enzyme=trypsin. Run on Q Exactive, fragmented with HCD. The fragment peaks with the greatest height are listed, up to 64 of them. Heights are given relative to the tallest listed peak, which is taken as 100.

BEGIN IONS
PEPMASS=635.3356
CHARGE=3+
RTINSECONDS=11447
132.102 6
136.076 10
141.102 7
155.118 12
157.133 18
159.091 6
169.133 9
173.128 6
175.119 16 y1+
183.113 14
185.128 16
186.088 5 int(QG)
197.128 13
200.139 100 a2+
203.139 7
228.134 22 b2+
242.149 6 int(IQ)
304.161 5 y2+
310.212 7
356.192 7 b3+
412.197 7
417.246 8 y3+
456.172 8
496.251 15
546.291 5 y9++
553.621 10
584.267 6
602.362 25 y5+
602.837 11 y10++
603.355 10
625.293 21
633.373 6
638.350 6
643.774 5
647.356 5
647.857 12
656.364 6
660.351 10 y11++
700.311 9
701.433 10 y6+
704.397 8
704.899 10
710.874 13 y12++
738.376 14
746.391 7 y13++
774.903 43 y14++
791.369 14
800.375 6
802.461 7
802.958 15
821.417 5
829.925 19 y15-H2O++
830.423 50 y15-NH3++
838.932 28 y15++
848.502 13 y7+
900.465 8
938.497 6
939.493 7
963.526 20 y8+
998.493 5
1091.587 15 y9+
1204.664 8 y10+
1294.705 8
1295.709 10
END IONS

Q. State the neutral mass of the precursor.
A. 1902.985 Da, where the mass equals 3 times (m/z − 1.00728).

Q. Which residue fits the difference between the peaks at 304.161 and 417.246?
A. A difference of 113.085 is observed; it matches leucine or isoleucine (L/I), residue mass 113.084.

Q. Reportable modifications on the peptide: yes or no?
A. No modifications to list.

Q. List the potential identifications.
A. {"NIQGATDLQDFVGKLER": "99%"}

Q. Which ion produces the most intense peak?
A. m/z 200.139 is labelled a2+, which refers to the first 2 residues (NI), charge 1+, minus CO.

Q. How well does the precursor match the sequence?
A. Computed m/z 635.3339, giving +2.6 ppm error.

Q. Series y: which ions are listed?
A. y1, y2, y3, y5, y6, y7, y8, y9, y10, y11, y12, y13, y14 and y15.